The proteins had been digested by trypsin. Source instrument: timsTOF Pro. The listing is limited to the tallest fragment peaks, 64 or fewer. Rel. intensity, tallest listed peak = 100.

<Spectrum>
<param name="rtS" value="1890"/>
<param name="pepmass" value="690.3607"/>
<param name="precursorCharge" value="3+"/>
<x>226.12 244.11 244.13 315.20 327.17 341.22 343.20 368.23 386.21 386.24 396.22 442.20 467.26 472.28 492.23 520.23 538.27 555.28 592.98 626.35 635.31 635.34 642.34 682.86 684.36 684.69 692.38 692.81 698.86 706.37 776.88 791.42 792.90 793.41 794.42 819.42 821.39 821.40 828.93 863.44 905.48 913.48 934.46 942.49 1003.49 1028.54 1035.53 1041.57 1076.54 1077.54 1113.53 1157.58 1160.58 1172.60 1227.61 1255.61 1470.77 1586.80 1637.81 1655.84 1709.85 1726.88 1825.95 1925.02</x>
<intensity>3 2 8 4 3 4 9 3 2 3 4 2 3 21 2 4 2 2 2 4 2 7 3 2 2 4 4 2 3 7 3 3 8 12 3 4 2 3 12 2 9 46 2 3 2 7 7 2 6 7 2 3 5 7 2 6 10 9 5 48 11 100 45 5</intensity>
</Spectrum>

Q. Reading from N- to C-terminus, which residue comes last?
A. Residue: lysine (K).

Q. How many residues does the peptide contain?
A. The peptide has 20 residues.

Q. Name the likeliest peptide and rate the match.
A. GSVVAANGQLHEISAYPVEK (prob. 99%)

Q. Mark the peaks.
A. 1726.88 [y(16)+], 1655.84 [y(15)+], 913.48 [y(17)++], 1825.95 [y(17)+], 472.28 [y(4)+], 793.41 [y(7)+], 1709.85 [y(16)-NH3+], 1470.77 [y(13)+], 343.20 [b(4)+], 244.13 [b(3)+], 792.90 [y(14)++], 706.37 [y(6)+], 1035.53 [y(9)+], 1172.60 [y(10)+], 635.34 [y(5)+], 1925.02 [y(18)+], 1637.81 [y(15)-H2O+], 315.20 [a(4)+], 341.22 [VVAA internal], 819.42 [y(15)-H2O++], 396.22 [b(5)-H2O+], 684.69 [precursor-NH3+++], 226.12 [b(3)-H2O+], 467.26 [b(6)-H2O+], 642.34 [y(18)+++], 698.86 [y(12)-NH3++], 684.36 [precursor-H2O+++]